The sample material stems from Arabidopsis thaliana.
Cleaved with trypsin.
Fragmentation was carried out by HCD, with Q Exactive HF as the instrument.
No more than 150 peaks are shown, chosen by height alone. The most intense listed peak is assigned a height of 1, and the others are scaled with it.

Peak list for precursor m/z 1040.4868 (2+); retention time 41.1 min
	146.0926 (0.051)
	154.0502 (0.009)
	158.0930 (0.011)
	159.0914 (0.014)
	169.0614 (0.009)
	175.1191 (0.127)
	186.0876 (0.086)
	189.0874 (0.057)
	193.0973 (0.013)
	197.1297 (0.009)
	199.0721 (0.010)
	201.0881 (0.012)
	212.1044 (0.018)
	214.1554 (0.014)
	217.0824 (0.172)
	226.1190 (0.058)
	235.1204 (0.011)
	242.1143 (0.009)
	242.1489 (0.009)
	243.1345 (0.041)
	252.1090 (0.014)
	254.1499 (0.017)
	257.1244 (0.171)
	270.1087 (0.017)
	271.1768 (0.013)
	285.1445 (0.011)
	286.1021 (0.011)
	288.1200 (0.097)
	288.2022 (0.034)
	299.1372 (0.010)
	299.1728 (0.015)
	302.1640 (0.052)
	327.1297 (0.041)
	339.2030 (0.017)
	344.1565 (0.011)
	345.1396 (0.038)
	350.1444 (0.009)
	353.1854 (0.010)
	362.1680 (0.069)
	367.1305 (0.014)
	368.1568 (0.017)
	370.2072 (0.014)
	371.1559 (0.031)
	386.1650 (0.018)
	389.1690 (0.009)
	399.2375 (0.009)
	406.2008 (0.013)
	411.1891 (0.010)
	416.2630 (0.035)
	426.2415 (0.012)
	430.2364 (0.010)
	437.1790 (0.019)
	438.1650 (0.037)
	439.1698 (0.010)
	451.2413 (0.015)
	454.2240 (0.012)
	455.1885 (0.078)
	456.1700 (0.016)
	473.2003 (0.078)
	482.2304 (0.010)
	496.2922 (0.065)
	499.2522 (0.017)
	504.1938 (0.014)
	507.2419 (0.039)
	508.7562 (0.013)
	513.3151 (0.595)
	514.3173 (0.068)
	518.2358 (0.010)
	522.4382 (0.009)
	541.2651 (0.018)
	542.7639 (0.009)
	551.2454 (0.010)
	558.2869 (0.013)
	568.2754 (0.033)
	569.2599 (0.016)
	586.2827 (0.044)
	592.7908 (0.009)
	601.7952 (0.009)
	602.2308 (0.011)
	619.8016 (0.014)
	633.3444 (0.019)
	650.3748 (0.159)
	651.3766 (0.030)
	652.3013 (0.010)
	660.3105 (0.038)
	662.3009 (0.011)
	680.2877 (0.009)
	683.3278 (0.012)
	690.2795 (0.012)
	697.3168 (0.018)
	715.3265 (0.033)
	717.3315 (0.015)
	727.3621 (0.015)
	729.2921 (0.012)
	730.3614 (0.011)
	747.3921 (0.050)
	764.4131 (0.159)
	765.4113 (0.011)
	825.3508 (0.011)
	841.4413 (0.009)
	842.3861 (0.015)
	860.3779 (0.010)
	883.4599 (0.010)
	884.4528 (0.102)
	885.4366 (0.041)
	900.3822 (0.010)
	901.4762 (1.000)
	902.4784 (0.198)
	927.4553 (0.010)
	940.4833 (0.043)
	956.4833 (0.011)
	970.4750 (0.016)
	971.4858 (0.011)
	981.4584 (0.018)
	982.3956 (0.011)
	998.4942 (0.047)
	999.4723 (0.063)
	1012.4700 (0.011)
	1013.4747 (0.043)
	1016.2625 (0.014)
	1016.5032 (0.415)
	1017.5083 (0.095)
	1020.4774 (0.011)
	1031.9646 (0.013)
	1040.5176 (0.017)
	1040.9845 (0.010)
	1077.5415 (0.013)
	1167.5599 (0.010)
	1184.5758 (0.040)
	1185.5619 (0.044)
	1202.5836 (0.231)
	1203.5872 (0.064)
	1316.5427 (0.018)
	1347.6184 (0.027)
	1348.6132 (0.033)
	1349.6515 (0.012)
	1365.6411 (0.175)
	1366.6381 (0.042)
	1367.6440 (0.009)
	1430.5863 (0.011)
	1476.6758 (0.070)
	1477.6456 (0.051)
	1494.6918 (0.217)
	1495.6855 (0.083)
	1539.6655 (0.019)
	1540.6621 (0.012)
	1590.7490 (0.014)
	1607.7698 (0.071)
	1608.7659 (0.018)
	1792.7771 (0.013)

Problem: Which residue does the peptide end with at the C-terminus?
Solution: Arginine (R)

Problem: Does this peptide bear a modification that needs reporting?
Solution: No, nothing to report.

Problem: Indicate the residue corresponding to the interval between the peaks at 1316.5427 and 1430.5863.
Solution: The spacing of 114.0436 matches asparagine (N), whose residue mass is 114.0429.

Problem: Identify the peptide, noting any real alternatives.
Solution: SEAGQIEYWDHNHPQLR
Probability correct: 0.99

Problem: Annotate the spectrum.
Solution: 175.1191 (y1), 288.2022 (y2), 416.2630 (y3), 513.3151 (y4), 650.3748 (y5), 764.4131 (y6), 901.4762 (y7), 1016.5032 (y8), 508.7562 (y8++), 1202.5836 (y9), 601.7952 (y9++), 1365.6411 (y10), 683.3278 (y10++), 1494.6918 (y11), 1607.7698 (y12), 217.0824 (b2), 288.1200 (b3), 345.1396 (b4), 473.2003 (b5), 586.2827 (b6), 715.3265 (b7), 1316.5427 (b11), 1430.5863 (b12), 1792.7771 (b15), 158.0930 (y1-NH3), 271.1768 (y2-NH3), 399.2375 (y3-NH3), 496.2922 (y4-NH3), 633.3444 (y5-NH3), 747.3921 (y6-NH3), 884.4528 (y7-NH3), 998.4942 (y8-H2O), 999.4723 (y8-NH3), 1184.5758 (y9-H2O), 1185.5619 (y9-NH3), 592.7908 (y9-H2O++), 1348.6132 (y10-NH3), 1476.6758 (y11-H2O), 1477.6456 (y11-NH3), 1590.7490 (y12-NH3), 199.0721 (b2-H2O), 270.1087 (b3-H2O), 327.1297 (b4-H2O), 455.1885 (b5-H2O), 456.1700 (b5-NH3), 568.2754 (b6-H2O), 569.2599 (b6-NH3), 697.3168 (b7-H2O), 860.3779 (b8-H2O), 189.0874 (a2), 558.2869 (a6), 1031.9646 (p-NH3++), 186.0876 (int. GQ), 201.0881 (int. EA), 214.1554 (int. QI-CO), 226.1190 (int. PQ), 235.1204 (int. HP), 242.1489 (int. QI), 243.1345 (int. IE), 252.1090 (int. HN), 257.1244 (int. AGQ), 299.1728 (int. GQI), 339.2030 (int. PQL), 370.2072 (int. AGQI), 386.1650 (int. EAGQ), 389.1690 (int. HNH), 406.2008 (int. IEY), 439.1698 (int. WDH), 504.1938 (int. DHNH), 159.0914 (W immonium), 514.3173 (y4 isotope), 651.3766 (y5 isotope), 765.4113 (y6 isotope), 902.4784 (y7 isotope), 1017.5083 (y8 isotope), 1203.5872 (y9 isotope), 1366.6381 (y10 isotope), 1367.6440 (y10 2nd isotope), 1495.6855 (y11 isotope), 1608.7659 (y12 isotope)

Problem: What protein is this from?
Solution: 12S seed storage protein CRC (CRC, Q96318), residues 53 to 69; number of other genes with the same peptide: 2.

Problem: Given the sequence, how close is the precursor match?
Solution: m/z (calc) = 1040.4852; error = +1.5 ppm.